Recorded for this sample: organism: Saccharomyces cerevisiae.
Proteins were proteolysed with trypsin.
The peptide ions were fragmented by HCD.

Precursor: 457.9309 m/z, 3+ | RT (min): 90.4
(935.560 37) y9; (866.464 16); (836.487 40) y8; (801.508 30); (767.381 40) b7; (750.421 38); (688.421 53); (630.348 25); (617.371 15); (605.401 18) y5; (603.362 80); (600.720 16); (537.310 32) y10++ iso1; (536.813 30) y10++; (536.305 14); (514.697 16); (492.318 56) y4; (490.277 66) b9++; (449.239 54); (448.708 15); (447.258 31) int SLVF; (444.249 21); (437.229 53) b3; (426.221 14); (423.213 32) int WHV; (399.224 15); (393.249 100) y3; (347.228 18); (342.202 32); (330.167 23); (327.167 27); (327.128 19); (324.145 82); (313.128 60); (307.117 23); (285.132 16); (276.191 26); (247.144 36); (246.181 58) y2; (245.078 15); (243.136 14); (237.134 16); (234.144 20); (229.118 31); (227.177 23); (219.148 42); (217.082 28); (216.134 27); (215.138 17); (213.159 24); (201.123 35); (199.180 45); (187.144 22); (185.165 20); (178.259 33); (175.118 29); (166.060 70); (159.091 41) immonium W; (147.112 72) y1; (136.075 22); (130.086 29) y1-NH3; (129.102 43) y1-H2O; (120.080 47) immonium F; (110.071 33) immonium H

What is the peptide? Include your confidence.
IWHVSGSLVFVK
Confidence in the match: confident, 99%
Other possibilities: -

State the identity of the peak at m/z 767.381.
The identity of the m/z 767.381 peak is b7: the first 7 residues (IWHVSGS), charge 1+.

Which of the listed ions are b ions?
b3, b7 and b9.